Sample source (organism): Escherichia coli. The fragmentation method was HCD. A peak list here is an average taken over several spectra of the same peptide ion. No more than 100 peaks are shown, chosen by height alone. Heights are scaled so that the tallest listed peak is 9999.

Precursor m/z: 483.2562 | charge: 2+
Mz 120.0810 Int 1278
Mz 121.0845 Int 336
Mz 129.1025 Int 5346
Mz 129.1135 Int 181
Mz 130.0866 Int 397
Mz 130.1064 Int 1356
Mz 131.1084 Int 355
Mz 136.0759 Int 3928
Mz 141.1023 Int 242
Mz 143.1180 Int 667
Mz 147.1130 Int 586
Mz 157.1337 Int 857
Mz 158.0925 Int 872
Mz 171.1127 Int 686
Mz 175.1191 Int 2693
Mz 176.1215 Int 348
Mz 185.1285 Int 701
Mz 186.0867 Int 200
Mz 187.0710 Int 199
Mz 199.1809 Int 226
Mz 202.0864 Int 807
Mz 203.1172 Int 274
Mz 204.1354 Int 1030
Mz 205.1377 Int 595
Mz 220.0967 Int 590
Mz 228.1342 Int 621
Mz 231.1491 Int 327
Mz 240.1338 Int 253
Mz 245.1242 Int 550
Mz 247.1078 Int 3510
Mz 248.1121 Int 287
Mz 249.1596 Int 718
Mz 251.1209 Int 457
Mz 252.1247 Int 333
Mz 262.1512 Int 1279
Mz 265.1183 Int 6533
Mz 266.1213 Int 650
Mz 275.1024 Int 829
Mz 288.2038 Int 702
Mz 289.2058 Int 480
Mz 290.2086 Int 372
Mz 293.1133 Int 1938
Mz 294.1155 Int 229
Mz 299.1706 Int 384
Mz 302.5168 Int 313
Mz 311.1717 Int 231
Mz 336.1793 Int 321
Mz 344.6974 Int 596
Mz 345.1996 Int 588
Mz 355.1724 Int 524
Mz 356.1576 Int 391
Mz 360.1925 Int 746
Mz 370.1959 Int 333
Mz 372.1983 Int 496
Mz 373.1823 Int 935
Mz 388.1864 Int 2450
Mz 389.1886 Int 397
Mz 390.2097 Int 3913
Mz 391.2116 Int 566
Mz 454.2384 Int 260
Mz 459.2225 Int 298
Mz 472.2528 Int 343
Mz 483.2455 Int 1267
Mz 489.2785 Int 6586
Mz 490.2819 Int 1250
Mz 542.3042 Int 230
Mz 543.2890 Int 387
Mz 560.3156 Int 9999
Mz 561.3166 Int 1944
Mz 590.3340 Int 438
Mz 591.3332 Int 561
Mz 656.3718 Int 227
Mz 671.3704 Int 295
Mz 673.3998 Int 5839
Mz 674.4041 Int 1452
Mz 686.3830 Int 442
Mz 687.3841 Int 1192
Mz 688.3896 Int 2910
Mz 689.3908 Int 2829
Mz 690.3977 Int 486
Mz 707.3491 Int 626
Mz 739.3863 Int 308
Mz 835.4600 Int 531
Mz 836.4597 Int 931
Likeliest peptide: EYLAVQSR (prob. 99%)
Mods: none
Backbone bonds with an ion: 7 of 7
Protein match: Lon protease (lon, P0A9M0)
Protein positions: 336-343
Matched peaks: 560.3156 y5 | 489.2785 y4 | 265.1183 a2 | 673.3998 y6 | 136.0759 imm. Y | 390.2097 y3 | 175.1191 y1 | 388.1864 b3-H2O | 561.3166 y5 M+1 | 293.1133 b2 | 674.4041 y6 M+1 | 262.1512 y2 | 490.2819 y4 M+1 | 373.1823 y3-NH3 | 836.4597 y7 | 158.0925 y1-NH3 | 157.1337 int(LA-CO) | 275.1024 b2-H2O | 185.1285 int(LA) | 171.1127 int(AV) | 143.1180 int(AV-CO) | 266.1213 a2 M+1 | 228.1342 int(VQ) | 391.2116 y3 M+1 | 245.1242 y2-NH3 | 372.1983 y3-H2O | 389.1886 b3-H2O M+1 | 543.2890 y5-NH3 | 299.1706 int(AVQ) | 176.1215 y1 M+1 | 472.2528 y4-NH3 | 459.2225 b4-H2O | 542.3042 y5-H2O | 294.1155 b2 M+1 | 656.3718 y6-NH3 | 129.1135 imm. R